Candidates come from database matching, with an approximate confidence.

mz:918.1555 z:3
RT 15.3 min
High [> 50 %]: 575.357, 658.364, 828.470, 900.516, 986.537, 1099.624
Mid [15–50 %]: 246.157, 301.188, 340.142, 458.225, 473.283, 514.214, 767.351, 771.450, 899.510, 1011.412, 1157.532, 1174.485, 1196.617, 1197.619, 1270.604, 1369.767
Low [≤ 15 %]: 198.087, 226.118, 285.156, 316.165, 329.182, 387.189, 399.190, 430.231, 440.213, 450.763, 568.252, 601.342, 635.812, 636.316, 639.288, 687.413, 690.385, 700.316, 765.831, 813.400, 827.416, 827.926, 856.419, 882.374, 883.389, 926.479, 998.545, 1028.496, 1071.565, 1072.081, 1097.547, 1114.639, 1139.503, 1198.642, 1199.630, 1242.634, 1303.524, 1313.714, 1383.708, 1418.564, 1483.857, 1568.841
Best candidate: ASSLEPSDVDSVILGNVLGAGLGQNIAR
Posterior probability: 90%
Chemical formula: C117H198N34O42
Error: +1.6 ppm
Explained intensity: 27%
Cleavages seen: 7 of 27
Species: Helicobacter pylori
Precursor neutral mass: 2751.445 Da
Specificity: one end was not made by the enzyme
Stretches of unproven order: A1-G19, N25-I26, A27-R28
Assignments: y2 (246.157); y4 (473.283); y5 (601.342); y6 (658.364); y7 (771.450); y8 (828.470); y9 (899.510); LGN internal (285.156); PSDV internal (399.190); PSDVD internal (514.214)

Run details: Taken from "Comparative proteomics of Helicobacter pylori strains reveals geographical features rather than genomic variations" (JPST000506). Sample details: organism: Helicobacter pylori. Cleaved with trypsin.